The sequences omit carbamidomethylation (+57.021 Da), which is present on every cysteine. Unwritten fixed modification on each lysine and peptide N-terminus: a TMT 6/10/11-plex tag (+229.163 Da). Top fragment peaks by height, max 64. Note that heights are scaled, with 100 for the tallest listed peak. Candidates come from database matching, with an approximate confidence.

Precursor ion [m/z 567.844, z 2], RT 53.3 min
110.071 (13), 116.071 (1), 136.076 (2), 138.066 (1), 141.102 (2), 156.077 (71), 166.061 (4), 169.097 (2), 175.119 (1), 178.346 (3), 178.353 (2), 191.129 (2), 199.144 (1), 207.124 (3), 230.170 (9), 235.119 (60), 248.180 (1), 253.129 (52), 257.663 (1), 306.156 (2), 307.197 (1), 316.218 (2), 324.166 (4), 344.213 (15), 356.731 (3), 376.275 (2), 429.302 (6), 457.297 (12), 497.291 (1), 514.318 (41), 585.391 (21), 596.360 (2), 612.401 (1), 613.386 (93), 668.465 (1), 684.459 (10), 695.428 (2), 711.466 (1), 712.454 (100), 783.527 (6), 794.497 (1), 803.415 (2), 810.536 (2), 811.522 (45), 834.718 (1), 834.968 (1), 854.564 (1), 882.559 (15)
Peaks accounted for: 156.077 y_1 +H; 253.129 y_2 +P; 324.166 y_3 +A; 344.213 b_1 +N; 457.297 b_2 +L; 514.318 b_3 +G; 613.386 b_4 +V; 712.454 b_5 +V; 811.522 b_6 +V; 882.559 b_7 +A; 138.066 y_1-18; 235.119 y_2-18; 306.156 y_3-18; 497.291 b_3-17; 596.360 b_4-17; 695.428 b_5-17; 794.497 b_6-17; 316.218 a_1; 429.302 a_2; 585.391 a_4; 684.459 a_5; 783.527 a_6; 854.564 a_7; 141.102 internal-AP-28; 169.097 internal-AP; 199.144 internal-VV; 110.071 H immonium; 230.170 tag ion
Assignment: NLGVVVAPH
Confidence: 99%
Modifications: only the fixed ones
Molecular formula: C49[13C]4H88N13[15N]O13
Calculated mass: 1133.6760 Da
Intensity explained: 94%
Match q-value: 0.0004
Precursor neutral mass: 1133.673 Da
Peptide ends: one end was not made by the enzyme
Residues the ladder does not order: none

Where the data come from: Species listed for the study: Homo sapiens and Mus musculus. The study profiles proteome, phosphoproteome and enriched kinome of estrogen receptor-positive breast cancer patient-derived xenograft tumors, including ESR1 fusion-driven models, to find kinase reprogramming that could be targeted. Tumors were compared in multiplexed TMT experiments with deep fractionation and by targeted kinobead assays. Recorded for this sample: material: patient-derived xenograft tumor; clinical group: ER-positive breast cancer; fraction: 04. enzyme=trypsin. These are HCD spectra acquired on LTQ Orbitrap.